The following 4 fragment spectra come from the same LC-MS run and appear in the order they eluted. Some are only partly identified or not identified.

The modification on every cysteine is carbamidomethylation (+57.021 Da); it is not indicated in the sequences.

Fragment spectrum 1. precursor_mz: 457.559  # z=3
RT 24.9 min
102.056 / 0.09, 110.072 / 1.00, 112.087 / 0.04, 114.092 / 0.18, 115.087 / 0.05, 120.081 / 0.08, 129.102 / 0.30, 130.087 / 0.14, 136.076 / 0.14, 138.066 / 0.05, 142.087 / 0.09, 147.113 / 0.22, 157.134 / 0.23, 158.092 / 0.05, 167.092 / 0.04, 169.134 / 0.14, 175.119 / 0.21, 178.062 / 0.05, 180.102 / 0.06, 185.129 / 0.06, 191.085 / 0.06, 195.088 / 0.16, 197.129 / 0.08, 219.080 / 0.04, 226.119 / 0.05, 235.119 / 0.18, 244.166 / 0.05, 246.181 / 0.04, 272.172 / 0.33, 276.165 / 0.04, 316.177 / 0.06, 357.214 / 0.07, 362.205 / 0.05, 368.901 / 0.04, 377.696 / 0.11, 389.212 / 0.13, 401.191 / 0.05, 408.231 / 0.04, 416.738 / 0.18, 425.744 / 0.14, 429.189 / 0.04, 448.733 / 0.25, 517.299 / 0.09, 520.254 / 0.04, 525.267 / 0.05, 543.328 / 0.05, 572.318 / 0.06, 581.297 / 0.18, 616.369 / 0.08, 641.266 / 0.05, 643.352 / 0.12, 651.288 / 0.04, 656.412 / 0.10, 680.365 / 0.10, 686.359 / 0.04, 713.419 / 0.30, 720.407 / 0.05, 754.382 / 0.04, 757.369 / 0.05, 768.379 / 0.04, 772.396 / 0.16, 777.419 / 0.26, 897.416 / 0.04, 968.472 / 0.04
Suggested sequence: ALM(ox)AAEDKYSQK, probability 0.90
Molecular formula: C58H95N15O21S
Peak assignments: 102.056: imm(E), 129.102: y1-18, 130.087: y1-17, 136.076: imm(Y), 147.113: y1, 157.134: a2, 185.129: b2, 362.205: y3, 520.254: y9^2, 525.267: y4, 768.379: y6, 897.416: y7, 968.472: y8

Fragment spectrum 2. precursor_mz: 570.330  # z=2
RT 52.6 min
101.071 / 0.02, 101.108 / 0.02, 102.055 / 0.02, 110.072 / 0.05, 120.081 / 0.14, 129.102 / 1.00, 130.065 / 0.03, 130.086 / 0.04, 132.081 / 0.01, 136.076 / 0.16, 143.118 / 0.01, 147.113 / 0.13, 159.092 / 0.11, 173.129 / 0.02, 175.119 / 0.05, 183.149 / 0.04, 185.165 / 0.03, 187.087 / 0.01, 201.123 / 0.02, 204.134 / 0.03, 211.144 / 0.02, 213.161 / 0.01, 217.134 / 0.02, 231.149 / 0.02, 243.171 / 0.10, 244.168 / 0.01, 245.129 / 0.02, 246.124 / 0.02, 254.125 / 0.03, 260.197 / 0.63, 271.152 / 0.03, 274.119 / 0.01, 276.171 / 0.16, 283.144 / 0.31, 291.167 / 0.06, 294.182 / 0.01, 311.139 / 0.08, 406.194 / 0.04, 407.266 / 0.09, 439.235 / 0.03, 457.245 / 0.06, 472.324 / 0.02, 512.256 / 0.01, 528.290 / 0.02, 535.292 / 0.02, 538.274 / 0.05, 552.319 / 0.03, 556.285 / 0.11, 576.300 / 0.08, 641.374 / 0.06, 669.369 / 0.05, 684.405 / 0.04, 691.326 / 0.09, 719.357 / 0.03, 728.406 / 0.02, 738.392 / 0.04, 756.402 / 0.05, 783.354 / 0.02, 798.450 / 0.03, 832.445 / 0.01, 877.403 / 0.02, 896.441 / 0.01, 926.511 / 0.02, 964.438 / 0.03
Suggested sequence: KLAADHPFLK, probability 0.45
Peak assignments: 101.108: a1, 110.072: imm(H), 120.081: imm(F), 129.102: y1-18, 130.086: y1-17, 147.113: y1, 243.171: y2-17, 260.197: y2, 407.266: y3, 641.374: y5, 738.392: y6-18, 756.402: y6

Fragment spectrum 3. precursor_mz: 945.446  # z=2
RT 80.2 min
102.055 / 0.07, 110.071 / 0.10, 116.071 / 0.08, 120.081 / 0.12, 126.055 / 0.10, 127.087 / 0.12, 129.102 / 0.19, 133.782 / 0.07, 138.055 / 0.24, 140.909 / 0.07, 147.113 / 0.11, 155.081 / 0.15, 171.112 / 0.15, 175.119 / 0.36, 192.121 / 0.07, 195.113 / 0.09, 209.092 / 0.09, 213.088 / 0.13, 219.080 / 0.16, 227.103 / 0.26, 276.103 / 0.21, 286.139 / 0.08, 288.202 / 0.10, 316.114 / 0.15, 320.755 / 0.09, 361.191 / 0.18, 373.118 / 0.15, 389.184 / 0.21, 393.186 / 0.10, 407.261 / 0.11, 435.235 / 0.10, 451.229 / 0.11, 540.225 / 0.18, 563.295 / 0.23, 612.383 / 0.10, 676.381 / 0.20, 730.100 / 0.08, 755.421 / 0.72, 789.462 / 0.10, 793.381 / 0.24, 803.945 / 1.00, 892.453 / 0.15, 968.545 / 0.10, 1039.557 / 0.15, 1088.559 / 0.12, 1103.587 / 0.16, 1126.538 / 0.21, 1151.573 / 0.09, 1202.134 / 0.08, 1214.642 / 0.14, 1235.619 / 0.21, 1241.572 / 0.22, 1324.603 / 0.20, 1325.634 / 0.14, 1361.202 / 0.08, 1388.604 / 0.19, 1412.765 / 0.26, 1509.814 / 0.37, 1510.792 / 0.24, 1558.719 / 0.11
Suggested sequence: GDLPDCEADQLLQM(ox)IR, probability 0.90
Molecular formula: C77H128N22O29S2
Peak assignments: 102.055: imm(E), 175.119: y1, 286.139: b3, 288.202: y2, 435.235: y3, 563.295: y4, 612.383: y5-64, 676.381: y5, 789.462: y6, 968.545: y8-64, 1103.587: y9

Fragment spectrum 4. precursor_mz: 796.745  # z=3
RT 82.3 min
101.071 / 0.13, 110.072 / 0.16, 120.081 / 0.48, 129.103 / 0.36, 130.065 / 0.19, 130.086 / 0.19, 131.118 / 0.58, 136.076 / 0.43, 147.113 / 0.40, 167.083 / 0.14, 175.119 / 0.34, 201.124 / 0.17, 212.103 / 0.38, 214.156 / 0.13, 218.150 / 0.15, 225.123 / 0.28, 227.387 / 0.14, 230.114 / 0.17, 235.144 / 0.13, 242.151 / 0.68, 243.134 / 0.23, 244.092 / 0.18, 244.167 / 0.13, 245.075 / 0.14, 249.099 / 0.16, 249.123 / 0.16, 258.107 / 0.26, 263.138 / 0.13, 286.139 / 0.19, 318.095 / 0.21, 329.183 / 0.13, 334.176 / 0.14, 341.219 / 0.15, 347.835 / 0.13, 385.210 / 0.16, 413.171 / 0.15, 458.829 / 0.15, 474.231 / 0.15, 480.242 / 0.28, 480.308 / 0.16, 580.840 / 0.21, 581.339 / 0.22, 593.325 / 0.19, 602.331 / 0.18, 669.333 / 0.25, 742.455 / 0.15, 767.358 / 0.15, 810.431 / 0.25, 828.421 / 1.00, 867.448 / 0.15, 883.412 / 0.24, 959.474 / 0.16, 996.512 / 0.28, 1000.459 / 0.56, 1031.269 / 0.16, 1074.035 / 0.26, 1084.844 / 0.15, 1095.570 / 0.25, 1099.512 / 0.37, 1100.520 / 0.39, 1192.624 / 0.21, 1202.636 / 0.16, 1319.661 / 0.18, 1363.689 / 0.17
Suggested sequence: LQEDGLLSNVSHVIVDEVHER, probability 0.90
Molecular formula: C102H166N30O36
Peak assignments: 101.071: imm(Q), 110.072: imm(H), 175.119: y1, 214.156: a2, 225.123: b2-17, 242.151: b2, 669.333: y5, 883.412: y7, 996.512: y8, 1074.035: y19^2, 1095.570: y9, 1319.661: y11

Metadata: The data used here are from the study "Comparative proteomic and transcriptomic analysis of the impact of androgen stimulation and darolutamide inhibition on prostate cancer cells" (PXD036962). Organism(s): Homo sapiens. Experimental condition: strain: VCaP; material: prostate cancer cell line. Protein cleavage by trypsin. Spectra were recorded on Q Exactive Plus using HCD fragmentation.